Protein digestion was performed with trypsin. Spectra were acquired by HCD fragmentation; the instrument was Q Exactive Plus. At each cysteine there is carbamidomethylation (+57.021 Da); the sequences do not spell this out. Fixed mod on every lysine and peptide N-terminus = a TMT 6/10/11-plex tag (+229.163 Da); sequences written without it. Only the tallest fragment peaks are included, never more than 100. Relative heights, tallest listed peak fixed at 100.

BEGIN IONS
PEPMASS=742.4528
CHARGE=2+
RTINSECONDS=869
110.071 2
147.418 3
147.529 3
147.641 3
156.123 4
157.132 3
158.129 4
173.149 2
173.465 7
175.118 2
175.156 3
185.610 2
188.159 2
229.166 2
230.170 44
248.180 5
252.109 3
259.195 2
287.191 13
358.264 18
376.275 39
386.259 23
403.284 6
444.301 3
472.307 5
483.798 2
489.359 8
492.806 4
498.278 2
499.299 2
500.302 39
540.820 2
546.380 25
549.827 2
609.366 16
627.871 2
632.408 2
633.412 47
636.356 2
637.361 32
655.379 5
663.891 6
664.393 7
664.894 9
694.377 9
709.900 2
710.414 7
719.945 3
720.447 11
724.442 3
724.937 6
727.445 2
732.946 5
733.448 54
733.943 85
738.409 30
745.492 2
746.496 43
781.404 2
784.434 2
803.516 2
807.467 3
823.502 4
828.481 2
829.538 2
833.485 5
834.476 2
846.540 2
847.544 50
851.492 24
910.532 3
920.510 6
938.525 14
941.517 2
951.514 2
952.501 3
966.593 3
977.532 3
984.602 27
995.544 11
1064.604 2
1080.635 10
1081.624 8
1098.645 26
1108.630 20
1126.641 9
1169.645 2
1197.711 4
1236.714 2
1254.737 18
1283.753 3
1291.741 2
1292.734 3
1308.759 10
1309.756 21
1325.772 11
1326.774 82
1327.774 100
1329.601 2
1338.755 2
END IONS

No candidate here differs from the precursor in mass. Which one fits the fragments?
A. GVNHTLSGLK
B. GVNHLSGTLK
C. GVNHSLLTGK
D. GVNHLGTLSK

A. b and y ions with a match: 21 for A, 15 for B, 12 for C and 13 for D.

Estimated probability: 0.99
Assigned peaks: imm H (110.071), intact tag (230.170), internal NH (252.109), a1 (259.195), b1 (287.191), a2 (358.264), y1 (376.275), b2 (386.259), a3 (472.307), y7-H2O 2+ (483.798), y2 (489.359), y7 2+ (492.806), b8 2+ (498.278), b3 (500.302), y8-H2O 2+ (540.820), y3 (546.380), y8 2+ (549.827), a4 (609.366), y4 (633.412), b4 (637.361), a5 (710.414), precursor-H2O 2+ (733.448), precursor-NH3 2+ (733.943), b5 (738.409), y5 (746.496), a6 (823.502), y6-H2O (829.538), b6-H2O (833.485), y6 (847.544), b6 (851.492), a7 (910.532), b7-H2O (920.510), b7 (938.525), y7-H2O (966.593), b8-H2O (977.532), y7 (984.602), b8 (995.544), y8-H2O (1080.635), y8-NH3 (1081.624), y8 (1098.645), b9 (1108.630), y9 (1197.711)